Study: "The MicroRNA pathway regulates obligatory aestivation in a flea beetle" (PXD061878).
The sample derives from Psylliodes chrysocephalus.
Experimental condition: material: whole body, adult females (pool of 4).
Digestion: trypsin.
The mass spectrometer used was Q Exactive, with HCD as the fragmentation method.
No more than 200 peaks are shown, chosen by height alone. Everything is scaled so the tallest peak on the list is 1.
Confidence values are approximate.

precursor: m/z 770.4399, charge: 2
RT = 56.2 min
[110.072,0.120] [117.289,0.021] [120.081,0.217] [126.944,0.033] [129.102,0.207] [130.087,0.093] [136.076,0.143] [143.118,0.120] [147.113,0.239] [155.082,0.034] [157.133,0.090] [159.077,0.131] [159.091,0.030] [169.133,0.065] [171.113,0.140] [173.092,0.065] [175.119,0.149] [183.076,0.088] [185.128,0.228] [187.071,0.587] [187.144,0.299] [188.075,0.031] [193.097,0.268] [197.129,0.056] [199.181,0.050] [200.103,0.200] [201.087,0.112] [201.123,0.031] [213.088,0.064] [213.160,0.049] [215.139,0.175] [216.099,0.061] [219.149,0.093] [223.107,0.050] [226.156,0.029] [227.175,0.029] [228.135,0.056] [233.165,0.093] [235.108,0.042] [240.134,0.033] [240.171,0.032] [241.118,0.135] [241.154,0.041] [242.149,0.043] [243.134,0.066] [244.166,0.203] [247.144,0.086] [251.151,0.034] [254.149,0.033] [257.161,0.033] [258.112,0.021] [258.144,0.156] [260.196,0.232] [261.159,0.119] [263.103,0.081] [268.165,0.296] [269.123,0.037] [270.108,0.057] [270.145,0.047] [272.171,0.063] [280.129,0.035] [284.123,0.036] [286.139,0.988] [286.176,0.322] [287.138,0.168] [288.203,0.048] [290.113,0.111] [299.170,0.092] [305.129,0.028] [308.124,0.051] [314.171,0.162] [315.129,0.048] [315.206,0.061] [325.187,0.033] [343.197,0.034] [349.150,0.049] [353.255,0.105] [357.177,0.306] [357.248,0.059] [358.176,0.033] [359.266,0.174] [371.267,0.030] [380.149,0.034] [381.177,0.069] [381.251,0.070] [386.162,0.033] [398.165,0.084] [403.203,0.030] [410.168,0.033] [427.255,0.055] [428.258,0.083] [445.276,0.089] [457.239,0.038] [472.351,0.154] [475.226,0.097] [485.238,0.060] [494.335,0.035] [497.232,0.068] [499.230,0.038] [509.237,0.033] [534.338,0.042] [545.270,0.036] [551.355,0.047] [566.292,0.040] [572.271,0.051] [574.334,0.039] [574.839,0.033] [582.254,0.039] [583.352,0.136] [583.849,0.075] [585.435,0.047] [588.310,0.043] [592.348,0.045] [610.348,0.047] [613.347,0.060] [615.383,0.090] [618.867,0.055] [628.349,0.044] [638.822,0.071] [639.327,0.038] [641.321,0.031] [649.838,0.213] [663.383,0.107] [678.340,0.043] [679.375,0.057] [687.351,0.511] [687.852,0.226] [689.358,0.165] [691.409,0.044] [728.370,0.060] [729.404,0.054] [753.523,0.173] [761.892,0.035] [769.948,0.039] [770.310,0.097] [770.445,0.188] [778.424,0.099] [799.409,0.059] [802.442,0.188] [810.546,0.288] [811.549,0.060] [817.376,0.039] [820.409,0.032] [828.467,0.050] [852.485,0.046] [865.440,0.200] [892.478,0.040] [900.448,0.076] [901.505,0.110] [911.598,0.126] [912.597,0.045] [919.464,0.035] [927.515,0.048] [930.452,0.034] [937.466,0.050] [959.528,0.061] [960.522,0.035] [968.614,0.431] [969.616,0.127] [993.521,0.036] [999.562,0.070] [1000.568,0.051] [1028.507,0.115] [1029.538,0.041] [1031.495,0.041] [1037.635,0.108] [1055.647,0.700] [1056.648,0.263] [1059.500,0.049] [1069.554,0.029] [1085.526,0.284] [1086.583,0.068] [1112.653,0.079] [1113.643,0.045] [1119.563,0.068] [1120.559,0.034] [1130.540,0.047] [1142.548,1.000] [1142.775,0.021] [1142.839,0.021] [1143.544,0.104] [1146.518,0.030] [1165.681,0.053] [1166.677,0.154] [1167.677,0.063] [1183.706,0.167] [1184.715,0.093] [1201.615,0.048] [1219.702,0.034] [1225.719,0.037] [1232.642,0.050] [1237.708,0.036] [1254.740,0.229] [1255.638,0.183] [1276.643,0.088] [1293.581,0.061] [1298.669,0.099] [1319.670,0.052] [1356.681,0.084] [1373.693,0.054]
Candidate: DAVAQSGTGPALLVIK
Match confidence: 99%
Molecular formula: C68H118N18O22 | Monoisotopic mass: 1538.8668 Da | Mass error: -1.0 ppm | Source protein: Vitellogenin (PSYICH_LOCUS4678, A0A9P0GB72) | Taxon: Psylliodes chrysocephalus | Measured neutral mass: 1538.865 Da | Residues the ladder does not order: D1-A2, P10-A11
Peak labels: b3 = 286.139, y11 = 1055.647, b2 = 187.071, y10 = 968.614, b4 = 357.177, y8 = 810.546, y11 13C = 1056.648, y1 = 147.113, y2 = 260.196, y13 = 1254.740, y1-18 = 129.102, precursor(2+) = 770.445, y3 = 359.266, y7 = 753.523, int(AQS) = 287.138, y12 = 1183.706, a3 = 258.144, y4 = 472.351, y12-17 = 1166.677, y12-18(2+) = 583.352, a2 = 159.077, y10 13C = 969.616, y9 = 911.598, y11-18 = 1037.635, y12 13C = 1184.715, y1-17 = 130.087, int(VAQ) = 299.170, y12-18(2+) 13C = 583.849, y12-17 13C = 1167.677, int(GTG) = 216.099, b5 = 485.238, y8 13C = 811.549, y13-18(2+) = 618.867, b6 = 572.271, y5 = 585.435, y9 13C = 912.597, int(AVA) = 242.149, a5 = 457.239, int(AQS-18) = 269.123, y13-17 = 1237.708, int(PALLV) = 494.335, b2 13C = 188.075
Probably mixed in: LATIGGYSDEFIVR (2+, m/z 770.90): y1 = 175.119, b2 = 185.128, b3 = 286.176, y4 = 534.338, y5 = 663.383, y7 = 865.440, y8 = 1028.507, y9 = 1085.526, y10 = 1142.548, y11 = 1255.638, y12 = 1356.681